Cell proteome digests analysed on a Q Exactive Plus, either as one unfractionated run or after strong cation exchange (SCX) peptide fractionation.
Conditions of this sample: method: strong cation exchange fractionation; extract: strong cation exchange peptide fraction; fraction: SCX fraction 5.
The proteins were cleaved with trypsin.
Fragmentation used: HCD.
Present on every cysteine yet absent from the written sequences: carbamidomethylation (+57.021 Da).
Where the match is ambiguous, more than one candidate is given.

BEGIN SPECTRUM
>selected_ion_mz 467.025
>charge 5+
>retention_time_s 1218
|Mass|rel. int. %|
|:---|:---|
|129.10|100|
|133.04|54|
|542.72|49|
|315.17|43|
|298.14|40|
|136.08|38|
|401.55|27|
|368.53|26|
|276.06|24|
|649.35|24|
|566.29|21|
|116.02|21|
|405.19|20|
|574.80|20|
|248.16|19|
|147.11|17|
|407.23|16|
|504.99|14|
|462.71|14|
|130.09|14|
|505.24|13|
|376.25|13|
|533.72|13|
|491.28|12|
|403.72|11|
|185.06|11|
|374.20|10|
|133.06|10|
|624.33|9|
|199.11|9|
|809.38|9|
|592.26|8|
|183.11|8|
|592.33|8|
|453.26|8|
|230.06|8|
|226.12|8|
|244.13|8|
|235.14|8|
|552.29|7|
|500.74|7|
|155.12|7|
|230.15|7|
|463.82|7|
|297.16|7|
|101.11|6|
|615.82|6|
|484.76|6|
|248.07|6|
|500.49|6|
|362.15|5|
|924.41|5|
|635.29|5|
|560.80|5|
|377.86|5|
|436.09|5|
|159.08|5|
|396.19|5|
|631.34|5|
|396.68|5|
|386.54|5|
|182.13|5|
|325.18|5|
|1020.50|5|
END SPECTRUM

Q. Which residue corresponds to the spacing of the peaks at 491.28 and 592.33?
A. The separation is 101.05, consistent with threonine (T) at residue mass 101.05.

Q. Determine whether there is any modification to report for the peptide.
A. No modification to report.

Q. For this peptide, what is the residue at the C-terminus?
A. That is lysine (K).

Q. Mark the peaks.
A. 147.11 is y1 +K, 248.16 is y2 +T, 376.25 is y3 +K, 491.28 is y4 +D, 592.33 is y5 +T, 649.35 is y6 +G, 325.18 is y6^2+, 809.38 is y7 +C, 405.19 is y7^2+, 924.41 is y8 +D, 462.71 is y8^2+, 542.72 is y9^2+ +C, 362.15 is y9^3+, 592.26 is y10^2+ +V, 635.29 is y16^3+, 315.17 is b3 +KAD, 574.80 is b10^2+, 624.33 is b11^2+ +V, 129.10 is y1-18, 130.09 is y1-17, 230.15 is y2-18, 631.34 is y6-18, 396.19 is y7-18^2+, 396.68 is y7-17^2+, 533.72 is y9-18^2+, 182.13 is b2-18, 183.11 is b2-17, 297.16 is b3-18, 298.14 is b3-17, 484.76 is b9-17^2+, 566.29 is b10-17^2+, 615.82 is b11-17^2+, 101.11 is a1, 159.08 is int(GT), 244.13 is int(KD), 248.07 is int(CD-28), 276.06 is int(CD), 436.09 is int(CDC), 133.04 is immonium C(cam), 136.08 is immonium Y

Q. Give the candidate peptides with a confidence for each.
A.
1. KADLKDKGEYVCDCGTDKTK	confident

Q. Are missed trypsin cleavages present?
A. Yes; the enzyme missed 4, after K1, K5, K7 and K18.

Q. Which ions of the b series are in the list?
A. b3, b10 and b11.

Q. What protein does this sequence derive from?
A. Titin (TTN, Q8WZ42), residues 12649 to 12668.

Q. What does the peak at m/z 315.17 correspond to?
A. m/z 315.17 is identified as b3, representing the first 3 residues (KAD), charge 1+.